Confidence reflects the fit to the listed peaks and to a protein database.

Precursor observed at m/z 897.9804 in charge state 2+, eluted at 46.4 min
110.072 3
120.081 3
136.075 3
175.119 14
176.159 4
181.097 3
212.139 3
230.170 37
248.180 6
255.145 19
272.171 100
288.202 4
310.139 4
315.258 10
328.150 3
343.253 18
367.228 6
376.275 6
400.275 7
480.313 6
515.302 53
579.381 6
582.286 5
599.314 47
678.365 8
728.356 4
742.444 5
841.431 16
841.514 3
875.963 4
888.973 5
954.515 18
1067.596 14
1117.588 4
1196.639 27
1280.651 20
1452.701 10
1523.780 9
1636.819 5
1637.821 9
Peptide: (+229.16)-LGDYYLLEPTEPR 0.99
Modified residues: a TMT 6/10/11-plex tag on the N-terminus; Chemical formula: C80[13C]4H128N17[15N]O25; Calculated mass: 1793.9403 Da; Bonds covered: 10 of 12; Precursor neutral mass: 1793.946 Da
Identified fragments: 272.171 -> y2 | 515.302 -> b3 | 599.314 -> y5 | 230.170 -> whole tag | 1196.639 -> b8 | 1280.651 -> y10 | 255.145 -> y2-NH3 | 343.253 -> b1 | 954.515 -> b6 | 841.431 -> b5 | 175.119 -> y1 | 1067.596 -> b7 | 315.258 -> a1 | 1452.701 -> y12 | 1523.780 -> b11 | 678.365 -> b4 | 400.275 -> b2 | 582.286 -> y5-NH3 | 888.973 -> prec-H2O^2 | 728.356 -> y6 | 1117.588 -> y9 | 310.139 -> int(EPT-H2O) | 136.075 -> immonium Y | 328.150 -> int(EPT)

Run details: The specimen is from Oceanidesulfovibrio marinus. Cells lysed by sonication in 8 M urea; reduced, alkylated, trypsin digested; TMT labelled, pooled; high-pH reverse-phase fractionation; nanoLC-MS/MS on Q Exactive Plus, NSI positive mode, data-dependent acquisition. The sample: run type: fraction series; strain: CS1; material: cells. Protease used: trypsin. Fragmentation by HCD; spectra measured on Q Exactive Plus.